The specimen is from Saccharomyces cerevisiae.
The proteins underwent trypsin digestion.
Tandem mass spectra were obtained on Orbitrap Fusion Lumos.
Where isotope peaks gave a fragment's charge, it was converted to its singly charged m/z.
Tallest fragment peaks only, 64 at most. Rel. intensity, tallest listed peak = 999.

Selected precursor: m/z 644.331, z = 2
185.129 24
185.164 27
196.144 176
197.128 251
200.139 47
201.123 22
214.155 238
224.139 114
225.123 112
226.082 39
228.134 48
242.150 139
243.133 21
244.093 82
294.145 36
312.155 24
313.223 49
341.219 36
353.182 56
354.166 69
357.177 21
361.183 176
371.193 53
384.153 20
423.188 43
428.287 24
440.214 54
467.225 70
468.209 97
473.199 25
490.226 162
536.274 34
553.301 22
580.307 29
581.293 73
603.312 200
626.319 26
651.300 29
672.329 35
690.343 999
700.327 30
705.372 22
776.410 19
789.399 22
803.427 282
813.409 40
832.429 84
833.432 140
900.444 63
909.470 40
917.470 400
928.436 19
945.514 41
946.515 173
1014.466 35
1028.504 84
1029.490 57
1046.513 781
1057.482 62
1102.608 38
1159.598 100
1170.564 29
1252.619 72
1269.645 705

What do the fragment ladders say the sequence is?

Precursor m/z 644.331, charge 2+, neutral mass 1286.647 Da.

Series: y; read from: C-terminus; start: water plus a proton (19.018):
y ion 361.183: +342.165 = perhaps R + W (order unknown)
y ion 490.226: +129.043 = E
y ion 603.312: +113.086 = L/I
y ion 690.343: +87.031 = S
y ion 803.427: +113.084 = L/I
y ion 917.470: +114.043 = N
y ion 1046.513: +129.043 = E
y ion 1159.598: +113.085 = L/I
Difference between MH+ and the last y ion: 128.06 = Q

b series (read from the N-terminus; start 1.007, a proton):
b2 242.150: +241.143 = perhaps L/I + Q (order unknown)
b3 371.193: +129.043 = E

Sequence with mass gaps: QLENLSLE[342.165]. Leu and Ile weigh the same, so both are written L.

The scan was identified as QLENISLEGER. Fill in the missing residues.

The gap of 342.165 is GER, calculated 342.165.
The whole peptide comes to 1286.647 Da, against 1286.647 measured.

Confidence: 0.99
Assigned peaks: [(200.14, "int. NI-CO"), (201.12, "int. IS"), (214.16, "a2"), (224.14, "b2-H2O"), (225.12, "b2-NH3"), (226.08, "int. EN-H2O"), (228.13, "int. NI"), (242.15, "b2"), (243.13, "int. LE"), (244.09, "int. EN"), (353.18, "b3-H2O"), (354.17, "b3-NH3"), (357.18, "int. LEN"), (361.18, "y3"), (371.19, "b3"), (467.23, "b4-H2O"), (468.21, "b4-NH3"), (473.20, "y4-NH3"), (490.23, "y4"), (580.31, "y10^2+"), (581.29, "b5-NH3"), (603.31, "y5"), (672.33, "y6-H2O"), (690.34, "y6"), (803.43, "y7"), (900.44, "y8-NH3"), (909.47, "b8-H2O"), (917.47, "y8"), (1028.50, "y9-H2O"), (1029.49, "y9-NH3"), (1046.51, "y9"), (1159.60, "y10")]